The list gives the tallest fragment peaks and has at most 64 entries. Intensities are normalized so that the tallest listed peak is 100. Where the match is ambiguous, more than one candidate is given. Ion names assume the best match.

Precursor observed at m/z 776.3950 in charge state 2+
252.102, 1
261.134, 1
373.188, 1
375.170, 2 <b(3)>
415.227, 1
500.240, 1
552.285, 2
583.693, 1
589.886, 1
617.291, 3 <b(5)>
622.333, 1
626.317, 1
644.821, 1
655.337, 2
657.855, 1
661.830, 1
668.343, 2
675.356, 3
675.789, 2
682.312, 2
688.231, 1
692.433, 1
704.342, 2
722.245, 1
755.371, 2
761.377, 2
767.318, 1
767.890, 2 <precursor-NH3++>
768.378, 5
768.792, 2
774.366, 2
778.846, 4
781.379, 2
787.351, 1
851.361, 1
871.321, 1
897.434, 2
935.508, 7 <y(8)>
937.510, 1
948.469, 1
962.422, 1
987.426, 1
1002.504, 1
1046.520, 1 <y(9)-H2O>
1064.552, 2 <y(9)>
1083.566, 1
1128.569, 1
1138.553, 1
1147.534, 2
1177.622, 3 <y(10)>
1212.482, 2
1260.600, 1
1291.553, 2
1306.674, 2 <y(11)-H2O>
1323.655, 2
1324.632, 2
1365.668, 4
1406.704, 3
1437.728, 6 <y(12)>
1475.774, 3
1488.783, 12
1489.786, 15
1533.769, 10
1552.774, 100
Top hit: NLM[+15.9949]IETTEDTIKK
Assignment confidence: good, 90%
Chemical formula: C65H114N16O25S
Monoisotopic mass: 1550.7862 Da
Cleavages seen: 4 of 12
Precursor neutral mass: 1550.775 Da

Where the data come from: Organism: Homo sapiens. Sample details: material: esophageal biopsy. Proteins were proteolysed with trypsin. Acquisition was done on timsTOF Pro 2.